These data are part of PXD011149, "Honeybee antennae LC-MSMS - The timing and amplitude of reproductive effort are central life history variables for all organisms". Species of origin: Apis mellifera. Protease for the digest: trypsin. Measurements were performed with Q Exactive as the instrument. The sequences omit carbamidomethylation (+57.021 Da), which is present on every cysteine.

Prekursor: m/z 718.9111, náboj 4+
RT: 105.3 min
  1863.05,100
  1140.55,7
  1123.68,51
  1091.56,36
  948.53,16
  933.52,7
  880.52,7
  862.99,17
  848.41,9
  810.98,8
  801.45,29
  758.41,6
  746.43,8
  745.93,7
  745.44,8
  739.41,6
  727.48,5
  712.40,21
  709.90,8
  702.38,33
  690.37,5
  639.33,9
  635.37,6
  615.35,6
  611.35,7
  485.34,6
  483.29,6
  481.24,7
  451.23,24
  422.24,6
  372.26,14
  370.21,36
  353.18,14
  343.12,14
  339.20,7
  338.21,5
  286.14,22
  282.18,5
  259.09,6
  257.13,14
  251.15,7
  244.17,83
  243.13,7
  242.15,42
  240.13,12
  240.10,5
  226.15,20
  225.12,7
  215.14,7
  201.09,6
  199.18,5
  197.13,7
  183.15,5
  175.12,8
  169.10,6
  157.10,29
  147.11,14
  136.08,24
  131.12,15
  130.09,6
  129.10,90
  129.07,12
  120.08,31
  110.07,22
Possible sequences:
1) LQQLQQAAEELIQQKPDLAEIIKPK - 99%
Modified residues: none
Formula: C128H218N34O40
Calculated mass: 2871.6070 Da
Matched intensity: 41%
Cleavages seen: 12 of 24
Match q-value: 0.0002
Precursor neutral mass: 2871.615 Da
Order taken from the database: L1-Q2, A7-L11, I12-K15, P16-A19, E20-I21
Interpreted peaks:
129.10  y1-H2O
244.17  y2
1123.68  y10
242.15  b2
370.21  b3
226.15  y2-H2O
372.26  y3
353.18  b3-NH3
147.11  y1
639.33  internal-PDLAEI
745.44  y13-H2O++
810.98  y14++
611.35  b5
745.93  y13-NH3++
225.12  b2-NH3
485.34  y4
130.09  y1-NH3
483.29  b4
739.41  b6
727.48  y6